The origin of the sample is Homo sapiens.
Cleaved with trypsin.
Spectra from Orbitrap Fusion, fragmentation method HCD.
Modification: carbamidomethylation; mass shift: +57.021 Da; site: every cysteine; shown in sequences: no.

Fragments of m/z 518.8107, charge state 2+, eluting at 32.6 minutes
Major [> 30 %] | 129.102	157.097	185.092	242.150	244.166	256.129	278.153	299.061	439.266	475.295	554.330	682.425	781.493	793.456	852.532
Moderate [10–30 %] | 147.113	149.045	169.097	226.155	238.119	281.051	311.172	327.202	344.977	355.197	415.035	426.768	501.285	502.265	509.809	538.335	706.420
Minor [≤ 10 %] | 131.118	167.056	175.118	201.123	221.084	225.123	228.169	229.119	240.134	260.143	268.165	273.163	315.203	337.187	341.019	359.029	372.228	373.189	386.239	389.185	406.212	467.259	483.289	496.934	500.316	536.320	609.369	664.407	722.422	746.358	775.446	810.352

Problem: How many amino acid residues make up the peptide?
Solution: Its length is 11 residues.

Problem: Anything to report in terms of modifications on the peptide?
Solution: No, none.

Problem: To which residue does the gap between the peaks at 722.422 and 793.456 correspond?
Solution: Difference 71.034, in line with alanine (A) (residue mass 71.037).

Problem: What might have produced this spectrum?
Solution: SPAVKPAAAPK
Conf.: 0.99

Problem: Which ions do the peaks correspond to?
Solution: 129.10 is y1-H2O | 147.11 is y1 | 157.10 is a2 | 169.10 is int(PA) | 185.09 is b2 | 226.16 is y2-H2O | 228.17 is int(VK) | 238.12 is b3-H2O | 240.13 is int(PAA) | 242.15 is b5++ | 244.17 is y2 | 256.13 is b3 | 268.17 is int(PAV) | 311.17 is int(PAAA) | 315.20 is y3 | 327.20 is a4 | 337.19 is b4-H2O | 355.20 is b4 | 386.24 is y4 | 426.77 is y9++ | 475.30 is y10++ | 483.29 is b5 | 509.81 is precursor-H2O++ | 554.33 is y6 | 682.43 is y7 | 722.42 is b8 | 775.45 is b9-H2O | 781.49 is y8 | 793.46 is b9 | 852.53 is y9

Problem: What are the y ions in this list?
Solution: y1, y2, y3, y4, y6, y7, y8, y9 and y10.

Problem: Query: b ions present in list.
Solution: b2, b3, b4, b5, b8 and b9.

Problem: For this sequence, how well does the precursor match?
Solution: The theoretical value, m/z 518.8111, yields a relative error of -0.8 ppm.